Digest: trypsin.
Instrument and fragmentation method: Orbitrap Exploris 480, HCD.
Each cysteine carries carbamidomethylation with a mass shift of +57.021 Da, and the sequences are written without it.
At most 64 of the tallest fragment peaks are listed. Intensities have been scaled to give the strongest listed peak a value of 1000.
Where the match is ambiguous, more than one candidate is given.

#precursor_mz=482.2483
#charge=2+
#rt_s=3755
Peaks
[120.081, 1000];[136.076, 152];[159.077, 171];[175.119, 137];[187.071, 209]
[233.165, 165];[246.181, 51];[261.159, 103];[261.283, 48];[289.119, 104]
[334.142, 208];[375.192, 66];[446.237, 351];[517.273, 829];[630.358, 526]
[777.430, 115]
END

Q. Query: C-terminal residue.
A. Arginine (R).

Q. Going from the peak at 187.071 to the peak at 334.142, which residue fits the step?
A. Taking the difference yields 147.071, in agreement with phenylalanine (F), residue mass 147.068.

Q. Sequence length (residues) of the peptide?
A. The peptide is 9 residues long.

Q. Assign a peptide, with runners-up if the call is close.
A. DAFLAAAER (high)

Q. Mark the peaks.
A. 175.119 (y1) | 446.237 (y4) | 517.273 (y5) | 630.358 (y6) | 777.430 (y7) | 187.071 (b2) | 334.142 (b3) | 159.077 (a2) | 233.165 (int(FL-CO)) | 261.159 (int(FL)) | 120.081 (Imm-F)

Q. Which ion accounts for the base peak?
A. Ion Imm-F is the peak at m/z 120.081: the immonium ion of phenylalanine.

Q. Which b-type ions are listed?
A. b2 and b3.